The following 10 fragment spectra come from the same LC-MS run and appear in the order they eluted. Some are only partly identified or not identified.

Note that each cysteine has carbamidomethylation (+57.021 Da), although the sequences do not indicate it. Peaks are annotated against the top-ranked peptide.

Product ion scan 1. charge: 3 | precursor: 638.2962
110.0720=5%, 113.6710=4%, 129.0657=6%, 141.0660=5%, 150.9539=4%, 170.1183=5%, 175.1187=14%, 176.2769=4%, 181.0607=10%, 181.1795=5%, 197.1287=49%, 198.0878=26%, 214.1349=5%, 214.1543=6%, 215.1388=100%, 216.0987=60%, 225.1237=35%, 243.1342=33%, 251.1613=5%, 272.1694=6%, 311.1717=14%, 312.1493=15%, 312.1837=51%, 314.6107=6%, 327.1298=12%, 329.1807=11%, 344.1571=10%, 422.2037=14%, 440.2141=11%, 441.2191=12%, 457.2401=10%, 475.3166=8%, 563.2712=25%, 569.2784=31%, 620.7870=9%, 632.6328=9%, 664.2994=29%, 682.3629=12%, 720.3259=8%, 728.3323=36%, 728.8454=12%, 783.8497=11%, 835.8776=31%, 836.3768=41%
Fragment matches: 110.0720 imm H, 175.1187 y1, 198.0878 internal SQ-H2O, 215.1388 a2, 216.0987 internal SQ, 225.1237 b2-H2O, 243.1342 b2, 311.1717 internal LSQ-H2O, 329.1807 internal LSQ, 344.1571 internal SQQ, 440.2141 b4-H2O, 441.2191 y3, 457.2401 internal LSQQ, 563.2712 y9++, 569.2784 y4, 620.7870 y10++, 664.2994 y11++, 682.3629 y5, 728.3323 y12++, 783.8497 y13-NH3++, 835.8776 y14++, 836.3768 y14++ M+1
ID: Q[Deamidated]LSQQSDGDRDLQEHR, probability 60% / QLSQ[Deamidated]QSDGDRDLQEHR, probability 30% / QLSQQSDGDRDLQEHR via the M+1 peak, probability 5%

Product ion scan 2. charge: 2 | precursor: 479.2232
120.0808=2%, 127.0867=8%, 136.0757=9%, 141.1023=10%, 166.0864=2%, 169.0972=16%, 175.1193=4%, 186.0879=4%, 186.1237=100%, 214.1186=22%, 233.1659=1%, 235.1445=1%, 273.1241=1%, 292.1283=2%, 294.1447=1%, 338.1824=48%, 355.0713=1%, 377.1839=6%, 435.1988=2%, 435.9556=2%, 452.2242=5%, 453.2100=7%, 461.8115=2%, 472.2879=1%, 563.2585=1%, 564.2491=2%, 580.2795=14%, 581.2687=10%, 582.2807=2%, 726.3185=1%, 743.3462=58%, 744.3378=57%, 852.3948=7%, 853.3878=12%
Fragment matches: 136.0757 imm Y, 175.1193 y1, 186.1237 a2, 214.1186 b2, 292.1283 internal YQ, 338.1824 y2, 377.1839 b3, 435.1988 y3-H2O, 453.2100 y3, 563.2585 y4-H2O, 581.2687 y4, 744.3378 y5
ID: NVYQN[Deamidated]YR, probability 75% / NVYQ[Deamidated]NYR, probability 20%

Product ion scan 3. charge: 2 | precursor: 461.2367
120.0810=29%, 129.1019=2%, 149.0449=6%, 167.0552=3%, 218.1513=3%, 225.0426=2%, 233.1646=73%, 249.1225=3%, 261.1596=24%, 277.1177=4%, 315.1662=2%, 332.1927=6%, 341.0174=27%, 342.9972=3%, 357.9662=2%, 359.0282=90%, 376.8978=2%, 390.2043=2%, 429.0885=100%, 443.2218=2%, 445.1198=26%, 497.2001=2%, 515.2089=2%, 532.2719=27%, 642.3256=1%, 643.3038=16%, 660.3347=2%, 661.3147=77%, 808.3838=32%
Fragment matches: 120.0810 imm F, 129.1019 y1-H2O, 218.1513 y2, 233.1646 a2, 249.1225 internal FQ[Deamidated]-CO, 261.1596 b2, 277.1177 internal FQ[Deamidated], 315.1662 y3-NH3, 332.1927 y3, 390.2043 b3, 443.2218 y4-H2O, 532.2719 y5, 643.3038 y6-H2O, 661.3147 y6, 808.3838 y7
ID: IFQ[Deamidated]AENAK, probability 99%

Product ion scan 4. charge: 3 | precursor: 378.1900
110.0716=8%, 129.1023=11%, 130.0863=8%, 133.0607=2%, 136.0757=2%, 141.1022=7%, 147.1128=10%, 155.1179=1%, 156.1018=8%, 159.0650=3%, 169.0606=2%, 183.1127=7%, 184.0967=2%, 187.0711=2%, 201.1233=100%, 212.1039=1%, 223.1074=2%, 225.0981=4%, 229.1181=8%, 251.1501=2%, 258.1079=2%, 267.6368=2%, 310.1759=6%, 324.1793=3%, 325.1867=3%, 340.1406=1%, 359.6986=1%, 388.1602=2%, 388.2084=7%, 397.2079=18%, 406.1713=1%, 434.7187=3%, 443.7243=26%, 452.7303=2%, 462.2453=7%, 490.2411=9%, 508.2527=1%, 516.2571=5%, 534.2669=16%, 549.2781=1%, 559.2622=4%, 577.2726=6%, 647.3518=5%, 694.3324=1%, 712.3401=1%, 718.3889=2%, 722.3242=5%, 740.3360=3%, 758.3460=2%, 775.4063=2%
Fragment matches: 110.0716 imm H, 129.1023 y1-H2O, 130.0863 y1-NH3, 136.0757 imm Y, 147.1128 y1, 187.0711 internal Q[Deamidated]G, 201.1233 a2, 225.0981 internal HS, 229.1181 b2, 251.1501 internal LH, 258.1079 internal Q[Deamidated]GA, 267.6368 y4++, 310.1759 y2, 324.1793 y5++, 359.6986 y6++, 388.1602 internal HSY, 388.2084 y7++, 397.2079 y3, 443.7243 y8-H2O++, 452.7303 y8++, 516.2571 y4-H2O, 534.2669 y4, 647.3518 y5, 718.3889 y6, 775.4063 y7
ID: DIQ[Deamidated]GALHSYK, probability 90%

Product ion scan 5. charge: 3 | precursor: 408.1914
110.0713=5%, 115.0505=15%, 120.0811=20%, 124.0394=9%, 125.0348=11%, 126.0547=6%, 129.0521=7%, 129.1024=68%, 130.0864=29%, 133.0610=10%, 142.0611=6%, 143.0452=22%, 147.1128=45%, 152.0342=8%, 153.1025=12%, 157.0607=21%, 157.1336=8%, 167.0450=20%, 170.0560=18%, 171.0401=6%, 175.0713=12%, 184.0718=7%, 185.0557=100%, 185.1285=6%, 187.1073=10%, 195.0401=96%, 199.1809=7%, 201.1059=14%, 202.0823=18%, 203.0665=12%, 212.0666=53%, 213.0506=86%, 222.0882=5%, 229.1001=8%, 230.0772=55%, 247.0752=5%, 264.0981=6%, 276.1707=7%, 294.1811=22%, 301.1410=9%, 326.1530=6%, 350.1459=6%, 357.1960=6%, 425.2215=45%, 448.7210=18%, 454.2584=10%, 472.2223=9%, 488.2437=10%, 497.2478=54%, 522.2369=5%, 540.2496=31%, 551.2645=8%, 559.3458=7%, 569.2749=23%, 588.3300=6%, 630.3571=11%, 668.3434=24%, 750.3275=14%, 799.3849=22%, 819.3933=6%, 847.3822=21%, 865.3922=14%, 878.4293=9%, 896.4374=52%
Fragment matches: 120.0811 imm F, 129.1024 y1-H2O, 130.0864 y1-NH3, 147.1128 y1, 201.1059 internal PM-CO, 202.0823 a2, 212.0666 b2-H2O, 213.0506 b2-NH3, 229.1001 internal PM, 230.0772 b2, 247.0752 internal DM, 276.1707 y2-H2O, 294.1811 y2, 326.1530 internal PPM, 357.1960 internal PMK, 425.2215 y3, 448.7210 y7++, 472.2223 internal PMKD, 488.2437 y8-H2O++, 497.2478 y8++, 522.2369 y4-H2O, 540.2496 y4, 569.2749 internal PPMKD, 668.3434 y5, 750.3275 internal PMKDMF, 799.3849 y6, 878.4293 y7-H2O, 896.4374 y7
ID: DNPPMKDMFK, probability 99%

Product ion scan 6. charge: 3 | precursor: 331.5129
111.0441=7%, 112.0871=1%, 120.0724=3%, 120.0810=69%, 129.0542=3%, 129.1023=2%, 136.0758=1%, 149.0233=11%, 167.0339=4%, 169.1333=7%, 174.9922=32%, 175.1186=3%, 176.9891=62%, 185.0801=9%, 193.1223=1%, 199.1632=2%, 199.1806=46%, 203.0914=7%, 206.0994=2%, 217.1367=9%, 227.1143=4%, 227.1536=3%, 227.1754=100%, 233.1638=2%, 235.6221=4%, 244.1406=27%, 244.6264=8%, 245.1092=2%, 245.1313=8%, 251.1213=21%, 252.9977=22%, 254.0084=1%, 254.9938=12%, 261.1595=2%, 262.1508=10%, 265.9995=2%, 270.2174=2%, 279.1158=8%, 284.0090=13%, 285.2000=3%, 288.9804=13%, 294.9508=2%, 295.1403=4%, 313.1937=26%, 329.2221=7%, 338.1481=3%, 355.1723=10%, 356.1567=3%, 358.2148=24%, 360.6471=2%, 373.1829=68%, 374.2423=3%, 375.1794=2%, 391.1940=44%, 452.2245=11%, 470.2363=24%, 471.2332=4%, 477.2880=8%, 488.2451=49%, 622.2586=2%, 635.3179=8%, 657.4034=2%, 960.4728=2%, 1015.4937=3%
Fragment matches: 112.0871 imm R-NH3, 120.0810 imm F, 175.1186 y1, 199.1806 a2, 217.1367 internal LM-CO, 227.1754 b2, 235.6221 y4-H2O++, 244.1406 y2-H2O, 244.6264 y4++, 245.1313 internal LM, 251.1213 internal MF-CO, 262.1508 y2, 279.1158 internal MF, 358.2148 b3, 373.1829 y3-H2O, 391.1940 y3, 470.2363 y4-H2O, 488.2451 y4, 635.3179 y5
ID: LLMFPESR, probability 99%

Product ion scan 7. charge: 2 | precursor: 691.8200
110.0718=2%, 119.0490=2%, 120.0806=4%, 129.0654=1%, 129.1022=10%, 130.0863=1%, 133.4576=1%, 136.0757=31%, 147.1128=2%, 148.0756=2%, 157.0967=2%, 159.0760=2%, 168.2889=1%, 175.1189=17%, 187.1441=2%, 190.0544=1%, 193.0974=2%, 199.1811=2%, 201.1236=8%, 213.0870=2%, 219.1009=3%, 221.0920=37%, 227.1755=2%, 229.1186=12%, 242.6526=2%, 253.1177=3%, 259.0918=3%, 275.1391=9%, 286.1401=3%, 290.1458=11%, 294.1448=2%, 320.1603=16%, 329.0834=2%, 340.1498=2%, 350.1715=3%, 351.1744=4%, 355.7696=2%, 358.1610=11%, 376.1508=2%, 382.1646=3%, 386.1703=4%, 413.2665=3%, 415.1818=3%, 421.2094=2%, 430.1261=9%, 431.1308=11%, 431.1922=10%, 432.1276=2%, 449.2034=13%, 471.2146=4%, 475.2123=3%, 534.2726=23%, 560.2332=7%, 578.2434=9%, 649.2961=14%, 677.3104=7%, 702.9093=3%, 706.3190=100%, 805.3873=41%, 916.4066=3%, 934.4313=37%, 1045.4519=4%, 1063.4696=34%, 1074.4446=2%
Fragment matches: 129.1022 internal GV-CO, 136.0757 imm Y, 157.0967 internal GV, 175.1189 y1, 193.0974 a2, 201.1236 internal VE-CO, 221.0920 b2, 229.1186 internal VE, 259.0918 internal EQ[Deamidated], 286.1401 internal GVE, 290.1458 y2, 320.1603 b3, 340.1498 internal VEQ[Deamidated]-H2O, 358.1610 internal VEQ[Deamidated], 415.1818 internal GVEQ[Deamidated], 421.2094 a4, 431.1922 b4-H2O, 449.2034 b4, 534.2726 y4, 560.2332 b5-H2O, 578.2434 b5, 649.2961 y5, 677.3104 b6, 706.3190 y6, 805.3873 y7, 934.4313 y8, 1045.4519 y9-H2O, 1063.4696 y9
ID: YGVEQ[Deamidated]VGDMIDR, probability 99%

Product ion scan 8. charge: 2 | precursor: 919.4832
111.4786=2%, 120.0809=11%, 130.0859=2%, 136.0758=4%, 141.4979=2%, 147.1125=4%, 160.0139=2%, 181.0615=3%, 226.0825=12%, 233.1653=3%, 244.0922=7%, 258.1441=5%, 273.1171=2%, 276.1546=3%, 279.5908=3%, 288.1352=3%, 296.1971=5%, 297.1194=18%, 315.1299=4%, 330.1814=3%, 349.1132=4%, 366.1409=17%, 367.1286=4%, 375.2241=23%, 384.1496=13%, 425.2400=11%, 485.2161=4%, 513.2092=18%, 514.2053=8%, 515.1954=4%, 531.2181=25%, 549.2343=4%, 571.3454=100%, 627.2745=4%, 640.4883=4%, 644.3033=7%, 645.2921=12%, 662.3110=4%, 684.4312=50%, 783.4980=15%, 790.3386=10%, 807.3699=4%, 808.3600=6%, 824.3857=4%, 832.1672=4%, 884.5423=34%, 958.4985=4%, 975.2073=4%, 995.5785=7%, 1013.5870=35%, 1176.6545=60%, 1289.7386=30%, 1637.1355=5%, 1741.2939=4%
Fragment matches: 120.0809 imm F, 130.0859 y1-NH3, 136.0758 imm Y, 147.1125 y1, 226.0825 b2-H2O, 244.0922 b2, 258.1441 y2-H2O, 273.1171 internal NAS, 276.1546 y2, 296.1971 internal PVV, 297.1194 b3-H2O, 315.1299 b3, 375.2241 y3, 384.1496 b4-H2O, 425.2400 internal PVVE, 531.2181 b5-H2O, 549.2343 b5, 571.3454 y5, 644.3033 b6-H2O, 645.2921 b6-NH3, 662.3110 b6, 684.4312 y6, 783.4980 y7, 807.3699 b7-H2O, 808.3600 b7-NH3, 884.5423 y8, 995.5785 y9-H2O, 1013.5870 y9, 1176.6545 y10, 1289.7386 y11
ID: Q[Deamidated]NASFLYETVLPVVEK, probability 90% / QN[Deamidated]ASFLYETVLPVVEK, probability 5%

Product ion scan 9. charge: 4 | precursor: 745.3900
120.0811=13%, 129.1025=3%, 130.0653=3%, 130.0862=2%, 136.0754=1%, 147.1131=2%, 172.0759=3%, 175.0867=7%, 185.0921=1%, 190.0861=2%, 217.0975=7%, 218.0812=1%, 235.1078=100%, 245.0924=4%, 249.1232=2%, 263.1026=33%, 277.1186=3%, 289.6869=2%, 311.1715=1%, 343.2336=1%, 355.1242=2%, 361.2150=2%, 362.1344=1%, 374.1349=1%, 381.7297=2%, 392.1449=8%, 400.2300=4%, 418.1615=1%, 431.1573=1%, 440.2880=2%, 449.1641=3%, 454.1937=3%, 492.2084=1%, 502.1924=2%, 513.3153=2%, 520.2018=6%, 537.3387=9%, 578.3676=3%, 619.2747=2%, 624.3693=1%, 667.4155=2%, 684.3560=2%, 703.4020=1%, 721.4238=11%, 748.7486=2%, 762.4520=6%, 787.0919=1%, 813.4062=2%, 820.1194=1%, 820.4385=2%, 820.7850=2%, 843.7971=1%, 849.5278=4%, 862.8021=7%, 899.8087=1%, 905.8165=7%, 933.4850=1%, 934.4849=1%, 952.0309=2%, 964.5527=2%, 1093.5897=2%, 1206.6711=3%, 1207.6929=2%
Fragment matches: 120.0811 imm F, 129.1025 y1-H2O, 130.0862 y1-NH3, 136.0754 imm Y, 147.1131 y1, 185.0921 internal PS, 235.1078 a2, 245.0924 b2-H2O, 249.1232 internal FE-CO, 263.1026 b2, 277.1186 internal FE, 343.2336 y3, 361.2150 y7++, 374.1349 b3-H2O, 392.1449 b3, 431.1573 b4-H2O, 440.2880 y4, 449.1641 b4, 492.2084 a5, 502.1924 b5-H2O, 520.2018 b5, 537.3387 y5, 619.2747 b6, 624.3693 y6, 703.4020 y7-H2O, 721.4238 y7, 820.4385 y21+++, 849.5278 y8, 964.5527 y9, 1093.5897 y10, 1206.6711 y11
ID: DFEGAVDLLDK[Acetyl]LNHYLEDKPSPPPVK, probability 90%

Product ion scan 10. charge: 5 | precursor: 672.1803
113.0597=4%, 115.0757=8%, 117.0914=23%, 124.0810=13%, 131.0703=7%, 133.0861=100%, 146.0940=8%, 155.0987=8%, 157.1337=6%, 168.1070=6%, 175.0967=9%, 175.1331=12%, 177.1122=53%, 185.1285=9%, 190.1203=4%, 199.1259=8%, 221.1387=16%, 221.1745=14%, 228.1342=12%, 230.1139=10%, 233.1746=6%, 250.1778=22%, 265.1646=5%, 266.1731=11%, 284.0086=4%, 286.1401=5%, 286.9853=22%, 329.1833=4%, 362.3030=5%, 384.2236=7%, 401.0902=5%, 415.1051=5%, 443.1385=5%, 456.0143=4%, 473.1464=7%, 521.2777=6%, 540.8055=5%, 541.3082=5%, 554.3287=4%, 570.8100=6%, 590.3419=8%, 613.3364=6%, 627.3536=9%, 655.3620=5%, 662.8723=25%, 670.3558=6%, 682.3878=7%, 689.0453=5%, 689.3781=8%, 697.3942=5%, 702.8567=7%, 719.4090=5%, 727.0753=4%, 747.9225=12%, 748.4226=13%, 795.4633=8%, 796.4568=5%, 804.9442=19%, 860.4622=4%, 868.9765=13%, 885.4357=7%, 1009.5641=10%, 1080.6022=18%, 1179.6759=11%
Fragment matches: 157.1337 a2, 185.1285 b2, 228.1342 internal GAV, 230.1139 internal TGA, 286.1401 internal VDA, 329.1833 internal TGAV, 384.2236 b5, 521.2777 y9++, 554.3287 b7, 570.8100 y10++, 627.3536 y11++, 655.3620 y19+++, 662.8723 y12++, 682.3878 b8, 689.0453 y20+++, 689.3781 y20+++ M+1, 719.4090 y13++, 747.9225 y14++, 748.4226 y14++ M+1, 795.4633 b9, 804.9442 y15++, 860.4622 y16-NH3++, 868.9765 y16++, 885.4357 y8, 1009.5641 b11, 1080.6022 b12, 1179.6759 b13
ID: LAAGAGLQLVDAVLTGAVQNGLALVRPPGHHGQR, probability 99%

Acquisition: The sample derives from Homo sapiens. Proteins were digested with trypsin. Acquired with HCD fragmentation.